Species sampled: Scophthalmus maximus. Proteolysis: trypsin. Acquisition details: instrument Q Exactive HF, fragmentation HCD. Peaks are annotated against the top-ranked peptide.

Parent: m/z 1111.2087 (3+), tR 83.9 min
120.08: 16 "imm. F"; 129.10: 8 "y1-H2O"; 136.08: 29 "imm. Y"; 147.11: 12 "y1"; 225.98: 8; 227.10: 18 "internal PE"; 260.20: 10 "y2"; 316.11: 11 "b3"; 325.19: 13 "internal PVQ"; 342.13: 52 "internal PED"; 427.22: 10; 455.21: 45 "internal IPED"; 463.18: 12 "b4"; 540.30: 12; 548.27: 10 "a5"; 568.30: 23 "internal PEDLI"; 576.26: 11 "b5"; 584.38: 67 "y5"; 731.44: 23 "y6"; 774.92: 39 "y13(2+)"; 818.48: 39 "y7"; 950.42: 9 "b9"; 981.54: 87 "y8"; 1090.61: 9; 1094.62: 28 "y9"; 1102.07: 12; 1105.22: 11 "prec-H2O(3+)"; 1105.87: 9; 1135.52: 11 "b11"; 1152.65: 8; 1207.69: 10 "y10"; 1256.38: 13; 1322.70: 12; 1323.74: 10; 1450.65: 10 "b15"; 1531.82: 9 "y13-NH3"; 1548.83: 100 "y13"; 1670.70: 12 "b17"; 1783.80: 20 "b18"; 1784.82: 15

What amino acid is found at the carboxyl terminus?
Lysine, symbol K.

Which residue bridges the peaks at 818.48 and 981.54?
Observed 163.06, residue mass 163.06, matched to tyrosine (Y).

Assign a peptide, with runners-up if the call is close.
EGEFISMGVNAGGNSYGIPEDLIYSFPVQIK [confident]

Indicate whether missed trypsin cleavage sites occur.
No missed cleavages.

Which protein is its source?
Malate dehydrogenase, cytoplasmic (F2P81_009763, A0A6A4SW39), residues 285 to 315; the same sequence is also encoded elsewhere (other genes: 2).

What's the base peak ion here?
m/z 1548.83 = y13; the last 13 residues (PEDLIYSFPVQIK), charge 1+.